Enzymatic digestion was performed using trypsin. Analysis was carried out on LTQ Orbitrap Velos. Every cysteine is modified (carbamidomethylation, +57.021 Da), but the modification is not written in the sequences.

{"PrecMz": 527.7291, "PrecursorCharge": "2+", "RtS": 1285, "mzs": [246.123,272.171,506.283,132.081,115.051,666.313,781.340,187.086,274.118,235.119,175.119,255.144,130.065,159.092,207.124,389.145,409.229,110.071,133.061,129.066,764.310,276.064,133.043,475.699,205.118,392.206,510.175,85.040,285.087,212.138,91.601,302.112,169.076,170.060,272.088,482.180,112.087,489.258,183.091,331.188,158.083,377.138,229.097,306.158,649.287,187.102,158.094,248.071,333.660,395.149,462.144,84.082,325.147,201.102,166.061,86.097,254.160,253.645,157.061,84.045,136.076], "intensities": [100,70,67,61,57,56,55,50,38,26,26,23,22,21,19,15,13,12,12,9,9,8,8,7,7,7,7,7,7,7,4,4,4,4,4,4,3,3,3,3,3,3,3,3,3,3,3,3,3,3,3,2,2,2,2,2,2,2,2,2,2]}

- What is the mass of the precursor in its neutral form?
  With 1.00728 as the proton mass, (m/z − 1.00728) × 2 = 1053.444 Da.

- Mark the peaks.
  246.123,a2
272.171,y2
506.283,y4
666.313,y5
781.340,y6
274.118,b2
235.119,int(PH)
175.119,y1
255.144,y2-NH3
159.092,Imm-W
207.124,int(PH-CO)
389.145,b3
409.229,y3
110.071,Imm-H
764.310,y6-NH3
276.064,int(DC)
133.043,Imm-C(cam)
475.699,y7-NH3++
392.206,y3-NH3
510.175,int(DCPH)
302.112,int(WD)
112.087,Imm-R-NH3
489.258,y4-NH3
649.287,y5-NH3
158.094,y1-NH3
248.071,int(DC-CO)
333.660,y5++
395.149,int(CPH)
462.144,int(WDC)
325.147,y5-NH3++
254.160,y2-H2O
253.645,y4++

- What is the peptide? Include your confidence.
  SWDCPHPR - 0.99